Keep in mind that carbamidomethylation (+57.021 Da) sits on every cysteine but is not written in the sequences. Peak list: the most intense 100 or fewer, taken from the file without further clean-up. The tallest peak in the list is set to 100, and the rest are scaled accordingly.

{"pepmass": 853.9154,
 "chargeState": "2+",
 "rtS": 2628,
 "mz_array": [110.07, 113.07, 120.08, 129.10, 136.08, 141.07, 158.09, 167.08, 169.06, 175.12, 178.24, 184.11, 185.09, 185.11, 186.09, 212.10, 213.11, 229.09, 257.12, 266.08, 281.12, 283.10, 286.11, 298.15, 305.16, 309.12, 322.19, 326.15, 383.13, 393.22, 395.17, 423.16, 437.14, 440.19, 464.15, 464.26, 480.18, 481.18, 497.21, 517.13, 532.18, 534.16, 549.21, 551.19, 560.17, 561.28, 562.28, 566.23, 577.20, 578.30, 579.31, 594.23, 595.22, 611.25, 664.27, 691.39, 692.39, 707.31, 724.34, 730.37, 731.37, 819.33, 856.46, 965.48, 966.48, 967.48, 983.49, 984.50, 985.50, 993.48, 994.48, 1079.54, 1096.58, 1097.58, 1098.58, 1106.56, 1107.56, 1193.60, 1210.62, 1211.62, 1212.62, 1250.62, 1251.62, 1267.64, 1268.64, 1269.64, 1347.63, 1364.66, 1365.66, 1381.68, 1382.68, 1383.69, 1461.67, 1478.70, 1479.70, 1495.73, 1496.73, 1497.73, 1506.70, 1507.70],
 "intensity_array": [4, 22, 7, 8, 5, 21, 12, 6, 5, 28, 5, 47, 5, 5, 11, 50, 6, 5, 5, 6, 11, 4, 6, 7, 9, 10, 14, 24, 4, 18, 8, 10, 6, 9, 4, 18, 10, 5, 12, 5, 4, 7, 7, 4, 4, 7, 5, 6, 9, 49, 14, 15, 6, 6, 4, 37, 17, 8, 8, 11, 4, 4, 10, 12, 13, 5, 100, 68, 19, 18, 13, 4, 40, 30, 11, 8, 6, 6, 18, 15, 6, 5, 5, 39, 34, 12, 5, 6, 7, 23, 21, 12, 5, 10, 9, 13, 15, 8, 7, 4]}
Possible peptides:
* [Delta:H(2)C(2)]-NANNGNIEYINAAFR | 70%
Explained peaks: y1+ (175.12) | y2+ (322.19) | y3+ (393.22) | y4+ (464.26) | y5+ (578.30) | y6+ (691.39) | y8+ (983.49) | y9+ (1096.58) | y10+ (1210.62) | y11+ (1267.64) | y12+ (1381.68) | y13+ (1495.73) | b1+ (141.07) | b2+ (212.10) | b3+ (326.15) | b4+ (440.19) | b5+ (497.21) | b6+ (611.25) | b7+ (724.34) | y1-NH3+ (158.09) | y2-NH3+ (305.16) | y5-NH3+ (561.28) | y8-H2O+ (965.48) | y9-NH3+ (1079.54) | y10-NH3+ (1193.60) | y11-NH3+ (1250.62) | y12-NH3+ (1364.66) | y13-NH3+ (1478.70) | b3-NH3+ (309.12) | b4-NH3+ (423.16) | b5-NH3+ (480.18) | b6-NH3+ (594.23) | b7-NH3+ (707.31) | a1+ (113.07) | a2+ (184.11) | a3+ (298.15) | AN internal (186.09) | NN internal (229.09) | NAA internal (257.12) | NNG internal (286.11) | immonium F (120.08) | immonium Y (136.08) | a2+ isotope (185.11) | b2+ isotope (213.11) | y5-NH3+ isotope (562.28) | y5+ isotope (579.31) | y6+ isotope (692.39) | y8-H2O+ isotope (966.48) | y8-H2O+ 2nd isotope (967.48) | y8+ isotope (984.50) | y8+ 2nd isotope (985.50) | y9+ isotope (1097.58) | y9+ 2nd isotope (1098.58) | y10+ isotope (1211.62) | y10+ 2nd isotope (1212.62) | y11-NH3+ isotope (1251.62) | y11+ isotope (1268.64) | y11+ 2nd isotope (1269.64) | y12-NH3+ isotope (1365.66) | y12+ isotope (1382.68) | y12+ 2nd isotope (1383.69) | y13-NH3+ isotope (1479.70) | y13+ isotope (1496.73) | y13+ 2nd isotope (1497.73)

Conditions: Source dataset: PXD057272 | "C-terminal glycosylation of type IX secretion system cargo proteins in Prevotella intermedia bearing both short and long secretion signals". organism=Prevotella intermedia ATCC 25611 = DSM 20706. For digestion, trypsin was used. Data were collected on Orbitrap Fusion Lumos.